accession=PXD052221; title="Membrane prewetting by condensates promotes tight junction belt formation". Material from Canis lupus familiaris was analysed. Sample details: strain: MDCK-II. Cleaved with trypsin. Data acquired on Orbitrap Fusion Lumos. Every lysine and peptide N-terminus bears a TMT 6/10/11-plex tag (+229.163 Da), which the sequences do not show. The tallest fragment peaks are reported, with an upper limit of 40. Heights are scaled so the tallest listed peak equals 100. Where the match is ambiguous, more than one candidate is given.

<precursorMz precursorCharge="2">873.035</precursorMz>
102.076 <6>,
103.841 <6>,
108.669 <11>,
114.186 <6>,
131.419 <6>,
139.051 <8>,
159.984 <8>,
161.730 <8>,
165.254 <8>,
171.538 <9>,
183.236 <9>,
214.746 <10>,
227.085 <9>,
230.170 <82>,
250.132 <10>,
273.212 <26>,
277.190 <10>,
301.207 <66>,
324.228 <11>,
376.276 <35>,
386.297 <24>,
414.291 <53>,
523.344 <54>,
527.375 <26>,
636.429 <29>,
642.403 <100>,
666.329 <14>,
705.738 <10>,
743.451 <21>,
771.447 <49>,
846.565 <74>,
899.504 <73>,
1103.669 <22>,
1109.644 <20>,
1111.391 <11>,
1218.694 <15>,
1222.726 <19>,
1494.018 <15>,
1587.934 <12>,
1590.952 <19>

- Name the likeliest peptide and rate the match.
  AIIDEQPLIFK (99%)

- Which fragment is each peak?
  376.276: y1 | 523.344: y2 | 636.429: y3 | 846.565: y5 | 1103.669: y7 | 1218.694: y8 | 301.207: b1 | 414.291: b2 | 527.375: b3 | 642.403: b4 | 771.447: b5 | 899.504: b6 | 1109.644: b8 | 1222.726: b9 | 273.212: a1 | 386.297: a2 | 743.451: a5 | 324.228: internal-PLI | 230.170: tag ion

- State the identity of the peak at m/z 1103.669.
  The peak at m/z 1103.669 is the ion y7, which here means the last 7 residues (EQPLIFK), charge 1+.